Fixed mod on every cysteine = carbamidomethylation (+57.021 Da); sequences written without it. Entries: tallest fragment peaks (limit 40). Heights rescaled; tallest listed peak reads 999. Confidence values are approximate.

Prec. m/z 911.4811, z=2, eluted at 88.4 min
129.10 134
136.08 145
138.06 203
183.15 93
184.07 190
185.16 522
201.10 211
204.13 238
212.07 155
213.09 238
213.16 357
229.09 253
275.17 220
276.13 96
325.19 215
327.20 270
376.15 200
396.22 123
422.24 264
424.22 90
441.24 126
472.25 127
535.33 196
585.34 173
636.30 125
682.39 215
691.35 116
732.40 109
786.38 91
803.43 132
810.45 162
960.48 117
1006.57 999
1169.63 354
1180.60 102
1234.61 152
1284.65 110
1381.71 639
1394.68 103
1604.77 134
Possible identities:
  IVNNPDYPVQFLFAGK (very strong)
Calculated mass: 1820.9461 Da
Precursor mass error: +0.8 ppm
Backbone bonds with an ion: 12 of 15
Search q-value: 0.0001
Measured neutral mass: 1820.948 Da
Ion assignments: 129.10 (y(1)-H2O+); 136.08 (immonium Y); 185.16 (a(2)+); 201.10 (internal-NN-CO); 204.13 (y(2)+); 213.09 (internal-PD); 213.16 (b(2)+); 229.09 (internal-NN); 275.17 (y(3)+); 276.13 (internal-QF); 325.19 (internal-PVQ); 327.20 (b(3)+); 376.15 (internal-PDY); 422.24 (y(4)+); 424.22 (b(4)-NH3+); 441.24 (b(4)+); 472.25 (internal-PVQF); 535.33 (y(5)+); 585.34 (internal-PVQFL); 636.30 (b(6)-NH3+); 682.39 (y(6)+); 691.35 (y(12)++); 810.45 (y(7)+); 1006.57 (y(9)+); 1169.63 (y(10)+); 1284.65 (y(11)+); 1381.71 (y(12)+)

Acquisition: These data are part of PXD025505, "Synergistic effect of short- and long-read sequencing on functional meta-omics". Sample details: organism: human gut metagenome; material: feces; clinical group: healthy; extract: protein fraction from sequential DNA/RNA/protein extraction, in-gel tryptic digest. The proteins had been digested by trypsin. Spectrometer: Q Exactive HF.